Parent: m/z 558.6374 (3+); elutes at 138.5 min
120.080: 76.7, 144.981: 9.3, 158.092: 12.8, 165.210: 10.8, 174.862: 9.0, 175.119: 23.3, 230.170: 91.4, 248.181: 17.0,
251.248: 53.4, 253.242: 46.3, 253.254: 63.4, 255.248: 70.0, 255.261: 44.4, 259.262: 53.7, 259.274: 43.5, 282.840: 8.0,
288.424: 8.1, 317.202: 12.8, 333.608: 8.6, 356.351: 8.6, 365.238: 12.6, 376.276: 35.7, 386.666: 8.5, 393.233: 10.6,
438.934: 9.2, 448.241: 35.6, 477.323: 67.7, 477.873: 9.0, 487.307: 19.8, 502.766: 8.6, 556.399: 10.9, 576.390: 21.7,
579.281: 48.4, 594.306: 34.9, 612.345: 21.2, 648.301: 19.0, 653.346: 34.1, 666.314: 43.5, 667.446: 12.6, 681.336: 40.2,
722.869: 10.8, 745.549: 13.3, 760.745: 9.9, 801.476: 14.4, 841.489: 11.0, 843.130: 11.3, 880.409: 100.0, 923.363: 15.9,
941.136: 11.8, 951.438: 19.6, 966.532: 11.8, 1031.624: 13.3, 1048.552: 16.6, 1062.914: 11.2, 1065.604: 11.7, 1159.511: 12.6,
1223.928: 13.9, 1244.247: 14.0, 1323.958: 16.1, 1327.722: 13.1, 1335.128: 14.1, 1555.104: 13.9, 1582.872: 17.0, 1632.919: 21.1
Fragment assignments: y(1) +K(tmt) (376.28), y(2) +T (477.32), y(3) +V (576.39), b(1) +(tmt)-S (317.20), b(2) +M (448.24), b(3) +M (579.28), b(4) +S (666.31), b(6) +VD (880.41), b(7) +A (951.44), b(4)-H2O (648.30), imm F (120.08), tag ion (230.17)
Top hit: (tmt)-SMMSVDAFVTK(tmt)
Estimated probability: 99%
Alternatives: -
Elemental formula: C68[13C]8H126N14[15N]2O21S2
Theoretical neutral mass: 1672.8934 Da
Intensity explained: 36%
Bonds covered: 9 of 10
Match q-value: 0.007
Cleavage: one end was not made by the enzyme

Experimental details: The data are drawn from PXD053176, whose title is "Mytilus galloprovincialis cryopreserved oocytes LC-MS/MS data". Sample: Mytilus galloprovincialis. Sample conditions: material: oocytes; multiplexed conditions: seawater control, DMSO 1.5 M, ethylene glycol 1.5 M, each cryoprotectant with flash freezing or monitored slow freezing; fraction: 7. The sample was digested using trypsin. Spectrometer: LTQ Orbitrap Elite.